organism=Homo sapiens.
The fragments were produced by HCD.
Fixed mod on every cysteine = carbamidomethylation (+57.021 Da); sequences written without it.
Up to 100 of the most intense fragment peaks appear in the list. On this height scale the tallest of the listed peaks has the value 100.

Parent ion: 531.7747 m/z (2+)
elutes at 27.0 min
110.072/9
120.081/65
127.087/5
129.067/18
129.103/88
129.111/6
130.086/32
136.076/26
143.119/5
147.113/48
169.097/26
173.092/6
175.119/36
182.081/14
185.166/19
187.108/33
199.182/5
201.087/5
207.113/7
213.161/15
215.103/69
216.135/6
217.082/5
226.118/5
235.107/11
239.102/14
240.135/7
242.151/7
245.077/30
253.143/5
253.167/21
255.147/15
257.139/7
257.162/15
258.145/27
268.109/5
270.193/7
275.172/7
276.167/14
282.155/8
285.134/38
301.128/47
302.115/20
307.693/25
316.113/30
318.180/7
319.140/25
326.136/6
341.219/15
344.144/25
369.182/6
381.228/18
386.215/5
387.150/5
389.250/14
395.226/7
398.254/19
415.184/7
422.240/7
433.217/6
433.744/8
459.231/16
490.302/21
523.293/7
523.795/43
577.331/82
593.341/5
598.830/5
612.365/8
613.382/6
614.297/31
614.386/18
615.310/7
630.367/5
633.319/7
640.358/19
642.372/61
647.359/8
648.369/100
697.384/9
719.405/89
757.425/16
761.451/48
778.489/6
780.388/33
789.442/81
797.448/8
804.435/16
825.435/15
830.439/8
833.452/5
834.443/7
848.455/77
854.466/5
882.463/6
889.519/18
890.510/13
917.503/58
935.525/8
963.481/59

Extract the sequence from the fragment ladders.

The 2+ precursor at m/z 531.7747 corresponds to a neutral mass of 1061.535 Da.

For the y series, read from the C-terminus and start from water plus a proton (19.018):
y1 175.119: +156.101 = R
y2 276.167: +101.048 = T
y3 389.250: +113.083 = L/I
y4 490.302: +101.052 = T
y5 577.331: +87.029 = S
y6 648.369: +71.038 = A
y7 719.405: +71.036 = A
y8 848.455: +129.050 = E
y9 963.481: +115.026 = D
Delta (MH+ - last y): 99.06 = V

b ladder from the N-terminus, baseline proton = 1.007:
b2 215.103: +214.096 = maybe D + V; order not shown
b3 344.144: +129.041 = E
b4 415.184: +71.040 = A

The spectrum matches VDEAASTLTR, whose calculated mass is 1061.535 Da. Caveat: nothing in these steps tells L from I.

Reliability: 0.99
Peaks accounted for:
175.12: y1
187.11: a2
215.10: b2
276.17: y2
316.11: DEA internal
326.14: b3-H2O
344.14: b3
387.15: DEAA internal
389.25: y3
415.18: b4
490.30: y4
577.33: y5
630.37: y6-H2O
648.37: y6
719.41: y7
830.44: y8-H2O
848.46: y8
963.48: y9